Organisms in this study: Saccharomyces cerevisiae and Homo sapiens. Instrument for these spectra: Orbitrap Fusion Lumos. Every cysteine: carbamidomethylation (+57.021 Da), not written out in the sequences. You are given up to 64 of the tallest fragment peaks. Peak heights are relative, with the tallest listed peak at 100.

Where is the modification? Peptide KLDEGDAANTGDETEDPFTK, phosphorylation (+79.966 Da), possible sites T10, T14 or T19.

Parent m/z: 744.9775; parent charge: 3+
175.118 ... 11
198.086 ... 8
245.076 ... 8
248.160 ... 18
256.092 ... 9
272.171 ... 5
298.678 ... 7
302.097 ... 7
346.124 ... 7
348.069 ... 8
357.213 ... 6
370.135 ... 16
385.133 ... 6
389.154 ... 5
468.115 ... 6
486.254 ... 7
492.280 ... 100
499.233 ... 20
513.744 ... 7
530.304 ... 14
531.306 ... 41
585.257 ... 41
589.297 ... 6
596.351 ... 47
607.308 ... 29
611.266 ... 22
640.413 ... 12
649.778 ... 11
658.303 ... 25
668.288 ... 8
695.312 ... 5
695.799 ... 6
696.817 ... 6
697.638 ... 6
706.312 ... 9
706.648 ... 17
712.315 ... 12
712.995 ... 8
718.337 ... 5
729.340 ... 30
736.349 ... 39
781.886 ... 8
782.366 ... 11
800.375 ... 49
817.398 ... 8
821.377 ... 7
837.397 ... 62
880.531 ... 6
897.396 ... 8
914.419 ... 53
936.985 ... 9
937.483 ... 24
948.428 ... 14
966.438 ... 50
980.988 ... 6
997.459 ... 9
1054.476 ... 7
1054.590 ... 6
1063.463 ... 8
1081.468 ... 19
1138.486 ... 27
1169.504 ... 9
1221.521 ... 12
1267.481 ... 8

The site of modification is T10; the peptide is KLDEGDAANT(ph)GDETEDPFTK. T10 accounts for y7 at 837.397, y8 at 966.438 and y10 at 1138.486, which T14 cannot do. ion(s): y4 at 492.280, y7 at 837.397 and y8 at 966.438 | fits: T10 | does not fit: T19.

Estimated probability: 99%
Peak labels:
* 248.160 = y2
* 492.280 = y4
* 607.308 = y5
* 736.349 = y6
* 837.397 = y7
* 966.438 = y8
* 1081.468 = y9
* 1138.486 = y10
* 357.213 = b3
* 486.254 = b4
* 658.303 = b6
* 729.340 = b7
* 800.375 = b8
* 914.419 = b9
* 1267.481 = b12
* 589.297 = y5-H2O
* 718.337 = y6-H2O
* 948.428 = y8-H2O
* 1063.463 = y9-H2O
* 1221.521 = y11-H3PO4
* 611.266 = y11-H3PO4²⁺
* 668.288 = y12-H3PO4²⁺
* 782.366 = b8-H2O
* 897.396 = b9-NH3
* 997.459 = b10-H3PO4
* 499.233 = b10-H3PO4²⁺
* 1054.476 = b11-H3PO4
* 1169.504 = b12-H3PO4
* 585.257 = b12-H3PO4²⁺
* 649.778 = b13-H3PO4²⁺
* 712.315 = precursor-H3PO4³⁺
* 245.076 = DE internal
* 302.097 = DEG internal
* 346.124 = DET internal
* 468.115 = NT(ph)GD internal